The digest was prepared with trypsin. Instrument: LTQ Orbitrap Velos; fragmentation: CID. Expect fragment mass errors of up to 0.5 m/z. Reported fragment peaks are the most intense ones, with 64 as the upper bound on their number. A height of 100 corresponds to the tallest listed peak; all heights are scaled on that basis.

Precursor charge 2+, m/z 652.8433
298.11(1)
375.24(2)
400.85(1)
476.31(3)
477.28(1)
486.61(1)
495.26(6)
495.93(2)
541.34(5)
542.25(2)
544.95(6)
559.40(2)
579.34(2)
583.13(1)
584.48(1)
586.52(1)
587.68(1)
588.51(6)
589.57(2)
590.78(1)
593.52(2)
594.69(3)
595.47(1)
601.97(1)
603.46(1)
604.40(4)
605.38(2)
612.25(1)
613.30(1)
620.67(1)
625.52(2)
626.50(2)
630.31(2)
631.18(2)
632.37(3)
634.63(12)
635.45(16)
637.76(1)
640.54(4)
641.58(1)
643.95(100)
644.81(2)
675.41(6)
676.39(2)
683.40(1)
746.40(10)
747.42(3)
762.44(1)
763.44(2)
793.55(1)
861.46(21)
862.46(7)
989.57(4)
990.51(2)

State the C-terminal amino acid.
Arginine (R).

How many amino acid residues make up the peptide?
Peptide length = 12 residues.

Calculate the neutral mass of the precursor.
It is 1303.672 Da, since (m/z − 1.00728) × 2 gives that value.

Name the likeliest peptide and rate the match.
ESVKDAAQTLSR, probability 0.99

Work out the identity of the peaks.
643.95 [precursor-H2O^2+]; 861.46 [y8]; 746.40 [y7]; 862.46 [y8 isotope]; 544.95 [y10^2+]; 588.51 [y11^2+]; 495.26 [y9^2+]; 675.41 [y6]; 541.34 [b5-H2O]; 604.40 [y5]; 989.57 [y9]; 747.42 [y7 isotope]; 476.31 [y4]; 559.40 [b5]; 990.51 [y9 isotope]; 676.39 [y6 isotope]; 605.38 [y5 isotope]; 477.28 [y4 isotope]

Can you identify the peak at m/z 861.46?
The m/z 861.46 peak is y8, meaning the last 8 residues (DAAQTLSR), charge 1+.